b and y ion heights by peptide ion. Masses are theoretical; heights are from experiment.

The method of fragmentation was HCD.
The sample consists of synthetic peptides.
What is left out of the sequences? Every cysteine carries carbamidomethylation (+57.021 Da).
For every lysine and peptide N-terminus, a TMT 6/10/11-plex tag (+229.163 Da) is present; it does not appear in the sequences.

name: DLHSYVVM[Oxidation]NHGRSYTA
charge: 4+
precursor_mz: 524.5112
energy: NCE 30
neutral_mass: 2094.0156
mz_array: [191.10, 298.17, 341.69, 345.20, 396.19, 423.22, 453.21, 458.28, 472.76, 500.25, 522.29, 526.73, 546.59, 552.28, 576.27, 581.29, 584.28, 595.34, 595.81, 597.30, 625.80, 635.65, 652.83, 654.32, 669.33, 707.33, 750.85, 791.38, 905.42, 1052.46]
intensity_array: [19, 82, 52, 100, 15, 29, 10, 100, 41, 4, 21, 5, 12, 4, 21, 10, 30, 20, 13, 6, 31, 9, 5, 64, 7, 24, 54, 11, 10, 6]
label: ["y2+", "b3++", "b4++", "b1+", "y7++", "b5++", "y8++", "b2+", "b6++", "b11+++", "b7++", "y9++", "y14+++", "b12+++", "y10++", "b13+++", "y15+++", "b3+", "b8++", "y5+", "y11++", "b14+++", "b9++", "y6+", "b15+++", "y12++", "y13++", "y7+", "y8+", "y9+"]

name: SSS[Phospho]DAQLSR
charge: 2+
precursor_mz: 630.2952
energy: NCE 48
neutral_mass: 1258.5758
mz_array: [175.12, 262.15, 317.20, 375.24, 404.23, 503.29, 574.33, 686.26, 689.36]
intensity_array: [100, 13, 29, 7, 7, 5, 72, 11, 7]
label: ["y1+", "y2+", "b1+", "y3+", "b2+", "y4+", "y5+", "b4+", "y6+"]

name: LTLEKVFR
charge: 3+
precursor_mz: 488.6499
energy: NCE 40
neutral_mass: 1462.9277
mz_array: [175.12, 322.19, 343.25, 389.76, 421.26, 444.30, 454.28, 510.82, 522.35, 557.39, 561.35, 571.88, 686.43, 778.51, 907.56, 1020.64, 1121.69]
intensity_array: [79, 11, 28, 20, 8, 36, 5, 7, 100, 28, 31, 31, 31, 4, 5, 6, 12]
label: ["y1+", "y2+", "b1+", "y4++", "y3+", "b2+", "y5++", "y6++", "b5++", "b3+", "y7++", "b6++", "b4+", "y4+", "y5+", "y6+", "y7+"]